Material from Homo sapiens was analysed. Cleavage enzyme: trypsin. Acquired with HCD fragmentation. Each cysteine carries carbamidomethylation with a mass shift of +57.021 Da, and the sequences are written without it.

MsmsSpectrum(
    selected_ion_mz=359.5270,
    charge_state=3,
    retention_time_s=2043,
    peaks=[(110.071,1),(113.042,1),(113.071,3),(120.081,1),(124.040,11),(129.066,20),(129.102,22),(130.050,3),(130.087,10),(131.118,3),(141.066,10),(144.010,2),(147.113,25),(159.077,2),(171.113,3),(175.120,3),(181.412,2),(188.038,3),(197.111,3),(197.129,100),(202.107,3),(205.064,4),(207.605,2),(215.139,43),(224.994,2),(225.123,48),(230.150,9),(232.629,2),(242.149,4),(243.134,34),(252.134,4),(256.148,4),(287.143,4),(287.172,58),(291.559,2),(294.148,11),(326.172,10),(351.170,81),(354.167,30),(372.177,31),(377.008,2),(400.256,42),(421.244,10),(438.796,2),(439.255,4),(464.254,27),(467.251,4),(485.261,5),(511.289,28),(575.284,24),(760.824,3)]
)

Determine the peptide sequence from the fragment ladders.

Since the precursor at m/z 359.5270 has charge 3+, its neutral mass is 1075.559 Da.

y-ion series, C-terminus onward, starting at 19.018 (water plus a proton):
y1 147.113: +128.095 = K
y2 294.148: +147.035 = M(+15.99)
y3 351.170: +57.022 = G
y4 464.254: +113.084 = L/I
Going from the last y ion to the whole peptide (MH+): 612.31 = residues not identified by this step

b series, read from the N-terminus, beginning at a proton (1.007):
b2 243.134: +242.127 = a gap, perhaps E + L/I, or K + N
b3 372.177: +129.043 = E
b4 485.261: +113.084 = L/I

The complement of y 464.254 lies 128.06 from b 485.261: Q

Combined: <242.127>ELQLGM[+15.9949]K. These steps give only the mass of each gap. L is written for L/I.

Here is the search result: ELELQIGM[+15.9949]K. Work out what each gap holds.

EL accounts for the 242.127 gap (calc. 242.127).
Total: 1075.558 Da calculated, 1075.559 Da from the precursor.

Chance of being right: 0.99
What each peak is: {"129.102": "y1-H2O+", "130.087": "y1-NH3+", "147.113": "y1+", "171.113": "IG internal", "205.064": "GM[+15.9949] internal", "215.139": "a2+", "225.123": "b2-H2O+", "230.150": "y2-CH4SO+", "232.629": "y4++", "242.149": "LQ internal", "243.134": "b2+", "287.172": "y3-CH4SO+", "294.148": "y2+", "351.170": "y3+", "354.167": "b3-H2O+", "372.177": "b3+", "400.256": "y4-CH4SO+", "464.254": "y4+", "467.251": "b4-H2O+", "485.261": "b4+", "575.284": "y5-NH3+"}